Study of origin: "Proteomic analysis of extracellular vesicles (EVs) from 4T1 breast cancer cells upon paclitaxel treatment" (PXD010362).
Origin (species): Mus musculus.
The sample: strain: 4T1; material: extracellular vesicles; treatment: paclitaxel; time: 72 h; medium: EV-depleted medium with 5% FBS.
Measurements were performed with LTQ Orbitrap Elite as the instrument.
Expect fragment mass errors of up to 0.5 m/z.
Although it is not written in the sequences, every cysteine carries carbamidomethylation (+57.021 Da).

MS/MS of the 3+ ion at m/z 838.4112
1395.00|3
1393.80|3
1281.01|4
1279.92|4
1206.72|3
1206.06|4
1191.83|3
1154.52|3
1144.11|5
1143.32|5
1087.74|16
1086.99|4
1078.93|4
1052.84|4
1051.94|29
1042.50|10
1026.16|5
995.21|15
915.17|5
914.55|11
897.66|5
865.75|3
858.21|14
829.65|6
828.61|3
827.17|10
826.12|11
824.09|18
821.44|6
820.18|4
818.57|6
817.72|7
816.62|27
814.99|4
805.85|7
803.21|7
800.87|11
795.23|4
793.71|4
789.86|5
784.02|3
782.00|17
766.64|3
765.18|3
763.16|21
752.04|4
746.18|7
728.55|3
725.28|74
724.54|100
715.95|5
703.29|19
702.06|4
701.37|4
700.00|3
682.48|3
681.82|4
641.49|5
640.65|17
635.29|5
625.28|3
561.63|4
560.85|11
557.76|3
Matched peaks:
* 560.85 = y9(2+)
* 625.28 = y10(2+) +E
* 681.82 = y11(2+) +I
* 858.21 = y14(2+) +SHQ
* 914.55 = y15(2+) +I
* 1051.94 = y17(2+) +NC
* 1086.99 = y18(2+) +A
* 725.28 = y18(3+)
* 800.87 = y20(3+) +NL
* 1393.80 = b12
* 1042.50 = y17-H2O(2+)
* 1395.00 = b12 M+1
Sequence: INLANCISHQIEPANREFCAR
Reliability: 99%
Alternative assignments: none close
Modified residues: only the fixed ones
Monoisotopic mass: 2512.2063 Da
Precursor error: +2.2 ppm
Explained intensity: 28%
Backbone bonds with an ion: 8 of 20